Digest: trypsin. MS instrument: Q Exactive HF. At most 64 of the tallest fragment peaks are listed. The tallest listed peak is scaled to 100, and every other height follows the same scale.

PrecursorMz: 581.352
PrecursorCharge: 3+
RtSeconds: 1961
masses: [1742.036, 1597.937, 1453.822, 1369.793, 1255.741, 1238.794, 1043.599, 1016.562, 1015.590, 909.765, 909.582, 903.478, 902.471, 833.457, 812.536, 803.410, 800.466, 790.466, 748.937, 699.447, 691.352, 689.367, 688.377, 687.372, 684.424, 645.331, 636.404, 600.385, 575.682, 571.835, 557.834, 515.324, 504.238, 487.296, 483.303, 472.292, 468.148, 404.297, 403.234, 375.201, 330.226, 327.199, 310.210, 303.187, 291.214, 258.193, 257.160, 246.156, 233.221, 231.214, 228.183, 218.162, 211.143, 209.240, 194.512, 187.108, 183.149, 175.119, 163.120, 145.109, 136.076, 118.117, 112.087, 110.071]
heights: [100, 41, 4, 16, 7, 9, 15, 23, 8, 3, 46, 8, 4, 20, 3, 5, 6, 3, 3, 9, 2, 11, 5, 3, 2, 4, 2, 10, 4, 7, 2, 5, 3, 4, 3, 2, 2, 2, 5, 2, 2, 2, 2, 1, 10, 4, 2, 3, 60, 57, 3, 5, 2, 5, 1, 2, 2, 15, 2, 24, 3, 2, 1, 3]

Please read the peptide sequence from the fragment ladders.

The precursor sits at m/z 581.352 with charge 3+, so the neutral mass is 1741.034 Da.

From a start of water plus a proton (19.018), the y ions read from the C-terminal end:
y1 175.119: +156.101 = R
y 487.296: +312.177 = a stretch that the mass alone does not identify
y 600.385: +113.089 = L/I
y 699.447: +99.062 = V
y 812.536: +113.089 = L/I
y 909.582: +97.046 = P
y 1238.794: +329.212 = a gap, perhaps G + K(+144.10)
MH+ exceeds the last y ion by 503.25, corresponding to a stretch that the mass alone does not identify

b ladder (N-terminus first), start = proton (1.007):
b1 246.156: +245.149 = T with the terminal +144.10
b2 375.201: +129.045 = E
b3 504.238: +129.037 = E
b5 833.457: +329.219 = a gap, perhaps G + K(+144.10)
b7 1043.599: +210.142 = a gap, perhaps L/I + P
b9 1255.741: +212.142 = a gap, perhaps L/I + V
b10 1369.793: +114.052 = N
Gap from the last b ion to MH+ - H2O: 354.24 = a stretch that the mass alone does not identify

b 1369.793 plus y 175.119 differs from the neutral mass plus two protons by 198.14 = a gap consistent with V + V

Partial sequence: (+144.10)-TEE[329.219 Da]PLVLN[198.14 Da]R. Any L could be I.

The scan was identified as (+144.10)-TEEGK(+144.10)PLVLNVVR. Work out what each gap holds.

329.219: GK(+144.10), 329.218 by calculation
198.14: VV, 198.137 by calculation
Its calculated mass is 1741.034 Da, and the precursor gives 1741.034.

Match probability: 0.99
Peak annotations: parent = 1742.04; y8 = 909.58; intact tag = 145.11; b5 = 833.46; b10 = 1369.79; y1 = 175.12; b7 = 1043.60; y5 = 600.39; y6 = 699.45; y10 = 1238.79; b8++ = 571.84; b9 = 1255.74; a1 = 218.16; y4 = 487.30; parent-NH3+++ = 575.68; b3 = 504.24; y12++ = 748.94; y7 = 812.54; b1 = 246.16; y11++ = 684.42; y2-NH3 = 257.16; internal-PLV = 310.21; internal-PLVLNV = 636.40; b2 = 375.20; internal-VLN = 327.20; Imm-R-NH3 = 112.09